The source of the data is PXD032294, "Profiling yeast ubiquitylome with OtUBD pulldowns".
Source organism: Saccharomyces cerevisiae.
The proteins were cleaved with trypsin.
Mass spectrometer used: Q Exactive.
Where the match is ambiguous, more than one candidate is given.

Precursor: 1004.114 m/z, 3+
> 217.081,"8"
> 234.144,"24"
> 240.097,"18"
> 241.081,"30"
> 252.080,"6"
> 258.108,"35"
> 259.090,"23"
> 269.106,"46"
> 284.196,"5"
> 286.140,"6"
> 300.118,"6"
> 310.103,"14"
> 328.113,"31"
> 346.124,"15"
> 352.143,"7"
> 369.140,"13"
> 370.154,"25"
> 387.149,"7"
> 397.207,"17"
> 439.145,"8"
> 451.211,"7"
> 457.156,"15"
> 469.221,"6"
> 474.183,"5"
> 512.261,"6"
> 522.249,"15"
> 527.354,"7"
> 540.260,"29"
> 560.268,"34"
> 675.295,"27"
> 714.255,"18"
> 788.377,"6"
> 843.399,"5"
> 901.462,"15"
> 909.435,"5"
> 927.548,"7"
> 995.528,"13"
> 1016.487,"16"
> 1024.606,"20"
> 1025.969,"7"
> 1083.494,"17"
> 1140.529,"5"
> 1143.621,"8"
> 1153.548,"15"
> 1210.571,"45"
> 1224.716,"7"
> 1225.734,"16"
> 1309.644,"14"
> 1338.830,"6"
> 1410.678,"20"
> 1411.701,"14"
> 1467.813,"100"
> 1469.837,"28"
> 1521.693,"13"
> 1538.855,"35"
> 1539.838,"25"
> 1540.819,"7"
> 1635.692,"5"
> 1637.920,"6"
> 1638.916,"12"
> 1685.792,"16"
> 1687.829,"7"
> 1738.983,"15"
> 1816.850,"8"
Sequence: ESEEQELDSFMFQTVGHDLIDYYSK (0.99)
Modified residues: none
Intensity explained: 39%
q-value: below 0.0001
From protein: Diphthine--ammonia ligase (DPH6, Q12429)
Position in protein: 37-61
Species: Saccharomyces cerevisiae
Precursor neutral mass: 3009.320 Da
Interpreted peaks:
mz,ion
1210.571,y10
560.268,y4
328.113,b3-H2O
675.295,y5
234.144,y2
1410.678,y12
714.255,b6-H2O
397.207,y3
1083.494,y18(2+)
1685.792,y14
1016.487,y8
346.124,b3
457.156,b4-H2O
1153.548,y9
901.462,y7
1309.644,y11
369.140,EEQ-H2O internal
1521.693,y13-NH3
217.081,b2
1816.850,y15
1025.969,y17(2+)
387.149,EEQ internal
788.377,y6
843.399,y14(2+)
474.183,SEEQ internal